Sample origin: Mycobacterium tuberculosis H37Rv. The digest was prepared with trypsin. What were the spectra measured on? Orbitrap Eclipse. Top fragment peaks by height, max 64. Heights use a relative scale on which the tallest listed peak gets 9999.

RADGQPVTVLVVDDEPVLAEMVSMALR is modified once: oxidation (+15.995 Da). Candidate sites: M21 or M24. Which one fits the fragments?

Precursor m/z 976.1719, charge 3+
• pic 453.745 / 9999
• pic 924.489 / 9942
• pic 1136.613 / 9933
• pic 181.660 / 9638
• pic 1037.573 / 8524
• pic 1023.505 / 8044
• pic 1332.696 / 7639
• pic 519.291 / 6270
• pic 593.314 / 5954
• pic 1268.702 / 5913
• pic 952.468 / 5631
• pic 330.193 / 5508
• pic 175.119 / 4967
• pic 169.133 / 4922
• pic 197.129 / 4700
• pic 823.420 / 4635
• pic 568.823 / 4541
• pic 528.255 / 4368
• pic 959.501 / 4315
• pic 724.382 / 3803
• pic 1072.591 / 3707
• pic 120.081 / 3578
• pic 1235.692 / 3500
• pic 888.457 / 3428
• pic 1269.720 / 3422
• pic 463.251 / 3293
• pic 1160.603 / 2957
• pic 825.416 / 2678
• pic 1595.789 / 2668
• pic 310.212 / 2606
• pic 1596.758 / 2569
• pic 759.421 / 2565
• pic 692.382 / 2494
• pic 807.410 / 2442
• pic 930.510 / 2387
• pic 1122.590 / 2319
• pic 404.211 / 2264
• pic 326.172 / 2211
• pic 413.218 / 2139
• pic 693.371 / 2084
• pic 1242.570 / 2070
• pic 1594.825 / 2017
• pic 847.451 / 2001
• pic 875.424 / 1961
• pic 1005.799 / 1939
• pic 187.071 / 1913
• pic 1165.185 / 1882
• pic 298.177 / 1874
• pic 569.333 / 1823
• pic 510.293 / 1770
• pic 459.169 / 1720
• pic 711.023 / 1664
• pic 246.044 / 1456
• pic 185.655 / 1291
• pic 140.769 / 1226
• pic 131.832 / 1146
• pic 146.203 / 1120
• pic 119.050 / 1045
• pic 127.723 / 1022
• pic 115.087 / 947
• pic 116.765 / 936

The peptide is RADGQPVTVLVVDDEPVLAEMVSM(+15.99)ALR, with the modification on M24. Modification at M24 explains y5 at 593.314 and y6 at 692.382; modification at M21 does not.

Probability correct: 99%
Annotation: internal PV-CO (169.133), y1 (175.119), internal AD (187.071), internal PV (197.129), internal PVT (298.177), internal PVL (310.212), internal EPV (326.172), b8-H2O^2+ (404.211), b8^2+ (413.218), b9-H2O^2+ (453.745), b10-H2O^2+ (510.293), b10^2+ (519.291), b5 (528.255), b11^2+ (568.823), y5 (593.314), y6 (692.382), b7 (724.382), y7-CH4SO (759.421), b8-H2O (807.410), y7 (823.420), b8 (825.416), b9 (924.489), y8 (952.468), y9-CH4SO (959.501), y9 (1023.505), b10 (1037.573), y10-CH4SO (1072.591), b12 (1235.692), y12-CH4SO (1268.702), y12 (1332.696), b15 (1594.825)